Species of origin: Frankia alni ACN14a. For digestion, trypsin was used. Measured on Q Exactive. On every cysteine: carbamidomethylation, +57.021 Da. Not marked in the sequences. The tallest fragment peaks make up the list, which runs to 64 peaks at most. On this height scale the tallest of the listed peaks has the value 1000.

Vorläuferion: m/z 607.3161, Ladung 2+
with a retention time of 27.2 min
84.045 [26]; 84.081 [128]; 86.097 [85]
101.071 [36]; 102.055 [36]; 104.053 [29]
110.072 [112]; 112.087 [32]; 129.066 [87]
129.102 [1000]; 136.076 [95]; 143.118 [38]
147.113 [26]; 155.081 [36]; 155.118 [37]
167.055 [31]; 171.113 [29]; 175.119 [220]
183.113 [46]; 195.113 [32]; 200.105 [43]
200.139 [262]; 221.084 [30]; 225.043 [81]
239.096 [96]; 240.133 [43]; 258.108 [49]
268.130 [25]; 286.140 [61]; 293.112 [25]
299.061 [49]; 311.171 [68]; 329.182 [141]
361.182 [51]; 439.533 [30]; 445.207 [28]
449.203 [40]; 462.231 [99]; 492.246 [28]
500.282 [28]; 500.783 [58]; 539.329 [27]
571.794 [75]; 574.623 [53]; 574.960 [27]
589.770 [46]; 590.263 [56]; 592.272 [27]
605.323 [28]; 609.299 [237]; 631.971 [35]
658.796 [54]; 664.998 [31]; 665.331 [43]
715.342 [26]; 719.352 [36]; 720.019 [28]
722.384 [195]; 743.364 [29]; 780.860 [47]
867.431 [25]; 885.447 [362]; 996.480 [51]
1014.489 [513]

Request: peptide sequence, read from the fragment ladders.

Precursor: m/z 607.3161; charge: 2+; neutral mass: 1212.618 Da.

y series, read from the C-terminus, starting from water plus a proton (19.018):
y1 175.119: +156.101 = R
y? 361.182: +186.063 = a gap consistent with W, or A + D, or E + G
y? 462.231: +101.049 = T
y? 609.299: +147.068 = F
y? 722.384: +113.085 = L/I
y? 885.447: +163.063 = Y
y? 1014.489: +129.042 = E
Going from the last y ion to the whole peptide (MH+): 199.14 = a gap consistent with A + K

b ladder, read from the N-terminal end, beginning with a proton (1.007):
b2 200.139: +199.132 = a gap consistent with A + K
b3 329.182: +129.043 = E
b4 492.246: +163.064 = Y
b5 605.323: +113.077 = L/I

From these steps alone: [gap 199.132]EYLFT[gap 186.063]R. L is written for L/I.

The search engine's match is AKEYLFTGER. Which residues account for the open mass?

AK accounts for the 199.132 gap (calc. 199.132).
GE accounts for the 186.063 gap (calc. 186.064).
Peptide mass: 1212.614 Da (calculated).

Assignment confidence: 99%
Interpreted peaks: 175.119 y1; 361.182 y3; 462.231 y4; 609.299 y5; 722.384 y6; 885.447 y7; 1014.489 y8; 571.794 y9 2+; 200.139 b2; 329.182 b3; 492.246 b4; 605.323 b5; 445.207 y4-NH3; 592.272 y5-NH3; 867.431 y7-H2O; 996.480 y8-H2O; 183.113 b2-NH3; 311.171 b3-H2O; 293.112 internal-EY; 84.045 Imm-E-H2O; 84.081 Imm-K-NH3; 86.097 Imm-L/I; 102.055 Imm-E; 112.087 Imm-R-NH3; 136.076 Imm-Y